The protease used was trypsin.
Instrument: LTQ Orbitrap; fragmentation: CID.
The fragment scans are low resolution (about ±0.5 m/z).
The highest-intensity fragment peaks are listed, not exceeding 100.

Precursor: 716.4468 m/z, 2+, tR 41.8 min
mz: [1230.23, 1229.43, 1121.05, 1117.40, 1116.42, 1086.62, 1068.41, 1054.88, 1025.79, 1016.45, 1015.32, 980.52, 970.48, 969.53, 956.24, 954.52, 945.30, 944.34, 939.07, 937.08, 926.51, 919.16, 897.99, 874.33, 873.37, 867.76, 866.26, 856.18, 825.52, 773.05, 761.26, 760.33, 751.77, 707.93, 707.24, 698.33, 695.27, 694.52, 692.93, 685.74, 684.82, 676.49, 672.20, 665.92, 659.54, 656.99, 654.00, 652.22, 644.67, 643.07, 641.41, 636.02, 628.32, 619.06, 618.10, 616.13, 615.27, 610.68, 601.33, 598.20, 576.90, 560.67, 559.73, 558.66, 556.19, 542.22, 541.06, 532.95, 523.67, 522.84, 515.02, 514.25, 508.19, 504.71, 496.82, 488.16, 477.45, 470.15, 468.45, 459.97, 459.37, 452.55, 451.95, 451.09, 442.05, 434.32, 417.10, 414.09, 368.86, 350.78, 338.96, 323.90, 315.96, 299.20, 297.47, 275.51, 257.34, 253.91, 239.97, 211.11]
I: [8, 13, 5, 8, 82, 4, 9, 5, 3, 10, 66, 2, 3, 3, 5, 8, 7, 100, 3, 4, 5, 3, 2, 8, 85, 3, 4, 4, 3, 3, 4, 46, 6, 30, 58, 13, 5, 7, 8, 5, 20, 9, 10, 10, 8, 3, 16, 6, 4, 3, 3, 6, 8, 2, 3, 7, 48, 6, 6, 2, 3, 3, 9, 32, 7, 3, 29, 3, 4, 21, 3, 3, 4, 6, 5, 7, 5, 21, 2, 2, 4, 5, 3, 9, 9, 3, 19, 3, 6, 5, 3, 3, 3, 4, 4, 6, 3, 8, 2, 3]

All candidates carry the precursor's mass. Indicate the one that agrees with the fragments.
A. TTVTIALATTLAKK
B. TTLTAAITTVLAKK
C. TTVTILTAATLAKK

Which one? B, TTLTAAITTVLAKK. The number of matched b and y ions is 9 for A, 20 for B and 9 for C.

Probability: 99%
Fragment matches: 659.54: y6 | 760.33: y7 | 873.37: y8 | 944.34: y9 | 1015.32: y10 | 1116.42: y11 | 558.66: y11²⁺ | 1229.43: y12 | 615.27: y12²⁺ | 665.92: y13²⁺ | 315.96: b3 | 417.10: b4 | 488.16: b5 | 672.20: b7 | 442.05: y4-NH3 | 926.51: y9-H2O | 470.15: b5-H2O | 541.06: b6-H2O | 1068.41: b11-H2O | 707.24: precursor-H2O²⁺ | 542.22: b6-H2O isotope | 761.26: y7 isotope | 945.30: y9 isotope | 1016.45: y10 isotope | 1117.40: y11 isotope | 1230.23: y12 isotope